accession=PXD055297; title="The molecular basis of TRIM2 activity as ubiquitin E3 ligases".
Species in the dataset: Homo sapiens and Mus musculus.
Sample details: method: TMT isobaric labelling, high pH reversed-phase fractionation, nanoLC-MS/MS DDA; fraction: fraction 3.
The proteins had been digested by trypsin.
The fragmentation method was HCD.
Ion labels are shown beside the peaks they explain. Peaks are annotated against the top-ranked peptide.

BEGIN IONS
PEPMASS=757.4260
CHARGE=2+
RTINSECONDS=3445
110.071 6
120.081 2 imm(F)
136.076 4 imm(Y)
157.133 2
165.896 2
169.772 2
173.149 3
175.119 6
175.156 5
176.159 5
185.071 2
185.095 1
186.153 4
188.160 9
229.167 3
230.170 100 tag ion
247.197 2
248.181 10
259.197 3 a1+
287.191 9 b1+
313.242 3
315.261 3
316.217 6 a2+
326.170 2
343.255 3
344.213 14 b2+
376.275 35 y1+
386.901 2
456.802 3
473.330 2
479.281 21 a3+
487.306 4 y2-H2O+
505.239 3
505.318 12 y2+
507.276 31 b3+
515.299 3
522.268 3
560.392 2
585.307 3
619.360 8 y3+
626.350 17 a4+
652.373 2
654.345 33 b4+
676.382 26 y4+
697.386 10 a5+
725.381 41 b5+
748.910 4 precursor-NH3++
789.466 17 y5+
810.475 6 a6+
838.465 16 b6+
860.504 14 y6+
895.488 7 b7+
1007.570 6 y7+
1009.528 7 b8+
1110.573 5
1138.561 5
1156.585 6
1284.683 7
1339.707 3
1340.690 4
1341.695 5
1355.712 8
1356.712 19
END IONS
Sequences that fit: {"(tmt)-GGYFALGNEK(tmt)": "99%"}
Mods: a TMT 6/10/11-plex tag on the N-terminus and a TMT 6/10/11-plex tag on K10; Intensity explained: 74%; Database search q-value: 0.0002; Protein: U3 small nucleolar RNA-associated protein 18 homolog (Utp18, Q5SSI6); Measured neutral mass: 1512.837 Da